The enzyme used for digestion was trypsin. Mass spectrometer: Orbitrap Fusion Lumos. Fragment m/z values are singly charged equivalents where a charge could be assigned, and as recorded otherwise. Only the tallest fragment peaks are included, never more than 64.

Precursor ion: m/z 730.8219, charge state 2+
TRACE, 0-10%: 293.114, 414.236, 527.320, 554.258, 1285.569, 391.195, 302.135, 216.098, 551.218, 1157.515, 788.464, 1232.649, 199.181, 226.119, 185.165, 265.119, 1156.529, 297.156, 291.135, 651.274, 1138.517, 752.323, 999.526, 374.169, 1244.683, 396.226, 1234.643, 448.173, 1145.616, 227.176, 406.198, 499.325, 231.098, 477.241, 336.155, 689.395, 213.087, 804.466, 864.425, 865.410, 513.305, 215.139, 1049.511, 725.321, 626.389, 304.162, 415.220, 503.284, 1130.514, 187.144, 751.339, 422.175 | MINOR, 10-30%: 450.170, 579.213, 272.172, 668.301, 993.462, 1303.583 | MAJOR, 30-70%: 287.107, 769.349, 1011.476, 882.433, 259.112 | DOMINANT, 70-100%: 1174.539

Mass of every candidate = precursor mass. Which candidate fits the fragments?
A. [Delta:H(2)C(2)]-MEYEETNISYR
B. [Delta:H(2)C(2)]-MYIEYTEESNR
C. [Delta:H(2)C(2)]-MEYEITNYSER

Best fit: C
For the b and y ions, the match counts are 7 for A, 1 for B and 12 for C.

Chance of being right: 0.90
Fragment assignments: 304.162 is y2, 391.195 is y3, 554.258 is y4, 668.301 is y5, 769.349 is y6, 882.433 is y7, 1011.476 is y8, 1174.539 is y9, 1303.583 is y10, 287.107 is b2, 450.170 is b3, 579.213 is b4, 374.169 is y3-NH3, 651.274 is y5-NH3, 751.339 is y6-H2O, 752.323 is y6-NH3, 864.425 is y7-H2O, 865.410 is y7-NH3, 993.462 is y8-H2O, 1156.529 is y9-H2O, 1157.515 is y9-NH3, 1285.569 is y10-H2O, 259.112 is a2, 422.175 is a3, 551.218 is a4, 187.144 is int IT-CO, 215.139 is int IT, 216.098 is int TN, 265.119 is int EY-CO, 293.114 is int EY, 406.198 is int YEI